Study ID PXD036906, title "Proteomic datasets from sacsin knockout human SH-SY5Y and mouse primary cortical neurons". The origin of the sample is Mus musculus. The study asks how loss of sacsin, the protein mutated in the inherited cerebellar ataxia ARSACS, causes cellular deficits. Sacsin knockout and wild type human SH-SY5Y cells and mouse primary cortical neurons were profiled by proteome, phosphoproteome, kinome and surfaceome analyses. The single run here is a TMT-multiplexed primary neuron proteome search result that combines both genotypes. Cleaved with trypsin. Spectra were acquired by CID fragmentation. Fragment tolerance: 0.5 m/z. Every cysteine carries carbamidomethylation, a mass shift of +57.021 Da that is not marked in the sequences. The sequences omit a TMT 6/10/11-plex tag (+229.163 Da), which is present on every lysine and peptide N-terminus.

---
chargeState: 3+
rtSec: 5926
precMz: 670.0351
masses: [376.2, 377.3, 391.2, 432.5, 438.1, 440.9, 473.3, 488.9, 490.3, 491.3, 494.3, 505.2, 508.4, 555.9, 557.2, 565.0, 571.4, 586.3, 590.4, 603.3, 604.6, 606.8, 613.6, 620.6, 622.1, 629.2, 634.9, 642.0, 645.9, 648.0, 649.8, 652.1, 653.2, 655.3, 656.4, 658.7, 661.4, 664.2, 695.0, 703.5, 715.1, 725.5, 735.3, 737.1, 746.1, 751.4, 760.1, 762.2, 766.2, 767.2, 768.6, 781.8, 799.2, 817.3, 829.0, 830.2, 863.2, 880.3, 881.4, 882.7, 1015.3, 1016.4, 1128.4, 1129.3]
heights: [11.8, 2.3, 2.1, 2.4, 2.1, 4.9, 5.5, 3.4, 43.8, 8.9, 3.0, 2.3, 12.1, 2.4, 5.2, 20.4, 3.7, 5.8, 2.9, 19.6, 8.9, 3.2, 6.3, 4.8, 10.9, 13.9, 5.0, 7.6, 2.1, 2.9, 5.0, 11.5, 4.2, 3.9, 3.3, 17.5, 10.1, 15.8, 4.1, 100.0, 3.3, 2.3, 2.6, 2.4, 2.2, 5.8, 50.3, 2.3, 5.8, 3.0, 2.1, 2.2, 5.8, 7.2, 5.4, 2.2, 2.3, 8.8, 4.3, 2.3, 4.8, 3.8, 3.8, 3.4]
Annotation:
376.2,y1 +K
490.3,y2 +N
603.3,y3 +L
766.2,y4 +Y
880.3,y5 +N
590.4,y7(2+) +WL
1015.3,b6
508.4,b6(2+)
1128.4,b7 +L
565.0,b7(2+)
622.1,b8(2+) +N
703.5,b9(2+) +Y
760.1,b10(2+) +L
664.2,precursor-18(3+)
377.3,y1 13C
491.3,y2 13C
767.2,y4 13C
881.4,y5 13C
1016.4,b6 13C
1129.3,b7 13C
Call: ENLENWLNYLNK
Assignment confidence: very strong
Modifications: only the fixed ones
Precursor error: +0.2 ppm
Intensity explained: 62%
Taxon: Mus musculus
Residues whose order the peaks leave open: E1-N5